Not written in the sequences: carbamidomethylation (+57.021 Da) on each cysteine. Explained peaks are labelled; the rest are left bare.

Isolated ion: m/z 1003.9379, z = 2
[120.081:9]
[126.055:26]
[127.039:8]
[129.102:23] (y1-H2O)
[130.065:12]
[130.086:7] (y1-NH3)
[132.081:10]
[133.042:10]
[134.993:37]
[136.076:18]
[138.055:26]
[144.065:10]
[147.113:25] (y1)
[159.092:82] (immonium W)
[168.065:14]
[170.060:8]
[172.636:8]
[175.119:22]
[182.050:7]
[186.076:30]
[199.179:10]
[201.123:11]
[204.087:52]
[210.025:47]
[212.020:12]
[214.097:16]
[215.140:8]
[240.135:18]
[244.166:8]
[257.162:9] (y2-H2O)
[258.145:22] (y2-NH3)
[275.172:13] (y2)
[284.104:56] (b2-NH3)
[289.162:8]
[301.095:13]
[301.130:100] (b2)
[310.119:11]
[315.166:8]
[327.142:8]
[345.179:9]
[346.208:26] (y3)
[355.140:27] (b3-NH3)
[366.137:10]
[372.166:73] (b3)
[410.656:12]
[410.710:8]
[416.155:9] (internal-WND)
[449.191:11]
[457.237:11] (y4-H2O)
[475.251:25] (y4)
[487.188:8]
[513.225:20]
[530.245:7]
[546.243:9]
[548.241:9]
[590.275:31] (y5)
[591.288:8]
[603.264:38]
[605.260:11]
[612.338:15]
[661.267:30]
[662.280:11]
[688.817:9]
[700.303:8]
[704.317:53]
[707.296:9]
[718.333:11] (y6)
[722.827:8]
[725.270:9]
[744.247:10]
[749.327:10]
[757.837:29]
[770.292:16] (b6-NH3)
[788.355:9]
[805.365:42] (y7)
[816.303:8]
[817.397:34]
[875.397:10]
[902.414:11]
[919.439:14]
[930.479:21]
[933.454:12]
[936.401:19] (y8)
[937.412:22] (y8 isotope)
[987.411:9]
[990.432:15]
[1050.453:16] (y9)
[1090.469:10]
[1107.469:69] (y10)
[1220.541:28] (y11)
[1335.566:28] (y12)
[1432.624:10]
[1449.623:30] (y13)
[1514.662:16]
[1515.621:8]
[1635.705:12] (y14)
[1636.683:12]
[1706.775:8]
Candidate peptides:
#1 WNAWNDLGNMSQDEAQK, 0.99
Chemical formula: C85H123N25O30S
Calculated mass: 2005.8588 Da
Bonds covered: 15 of 16
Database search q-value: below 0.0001
Residues the ladder does not order: W1-N2

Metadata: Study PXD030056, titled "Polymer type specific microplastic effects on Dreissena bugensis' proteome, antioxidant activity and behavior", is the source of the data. Derived from Dreissena rostriformis bugensis. Proteins were proteolysed with trypsin. Instrument of acquisition: Q Exactive HF-X.